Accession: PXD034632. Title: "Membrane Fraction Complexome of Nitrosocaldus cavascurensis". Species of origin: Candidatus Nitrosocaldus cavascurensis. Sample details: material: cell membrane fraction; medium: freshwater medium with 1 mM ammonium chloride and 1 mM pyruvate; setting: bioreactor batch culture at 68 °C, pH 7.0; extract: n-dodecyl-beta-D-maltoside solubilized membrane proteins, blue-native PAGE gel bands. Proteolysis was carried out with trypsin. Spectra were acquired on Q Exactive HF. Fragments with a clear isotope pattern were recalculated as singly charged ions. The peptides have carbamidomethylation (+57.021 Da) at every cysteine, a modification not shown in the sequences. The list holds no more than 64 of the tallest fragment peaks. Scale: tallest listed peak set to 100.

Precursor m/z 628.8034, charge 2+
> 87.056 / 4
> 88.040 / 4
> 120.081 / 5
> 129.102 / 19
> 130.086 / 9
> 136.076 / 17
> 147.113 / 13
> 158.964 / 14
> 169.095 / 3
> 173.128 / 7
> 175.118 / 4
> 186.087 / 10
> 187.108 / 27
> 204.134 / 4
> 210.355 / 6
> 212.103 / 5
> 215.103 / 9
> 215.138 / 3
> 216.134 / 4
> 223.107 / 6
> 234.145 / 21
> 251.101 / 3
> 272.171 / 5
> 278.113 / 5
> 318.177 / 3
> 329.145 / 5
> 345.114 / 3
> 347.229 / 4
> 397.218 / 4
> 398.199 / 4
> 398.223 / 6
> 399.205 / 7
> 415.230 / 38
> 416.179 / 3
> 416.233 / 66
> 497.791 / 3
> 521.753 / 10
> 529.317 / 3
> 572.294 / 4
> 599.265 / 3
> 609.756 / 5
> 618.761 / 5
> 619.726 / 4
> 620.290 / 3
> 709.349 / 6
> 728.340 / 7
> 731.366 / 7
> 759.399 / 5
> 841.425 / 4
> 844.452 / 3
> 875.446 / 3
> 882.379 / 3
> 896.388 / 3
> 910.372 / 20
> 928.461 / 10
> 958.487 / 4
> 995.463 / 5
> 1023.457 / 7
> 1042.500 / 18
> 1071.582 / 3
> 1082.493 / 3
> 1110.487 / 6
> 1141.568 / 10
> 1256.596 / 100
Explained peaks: y(1) 147.113, y(2) 234.145, y(3) 347.229, y(6) 728.340, y(7) 841.425, y(8) 928.461, y(9) 1042.500, y(9)^2 521.753, y(10) 1141.568, b(2) 215.103, b(3) 329.145, b(4) 416.179, b(8) 910.372, b(9) 1023.457, b(10) 1110.487, y(1)-H2O 129.102, y(1)-NH3 130.086, y(2)-H2O 216.134, a(1) 88.040, a(2) 187.108, a(8) 882.379, a(9) 995.463, a(10) 1082.493, prec-NH3^2 620.290, prec 1256.596, imm(N) 87.056
Putative peptide: DVNSITEEISK with a sodium ion in place of a proton (+21.982 Da) (unlocalised), 90%
Source protein: Putative membrane protein (NCAV_0243, A0A2K5AP76)
Observed mass: 1255.592 Da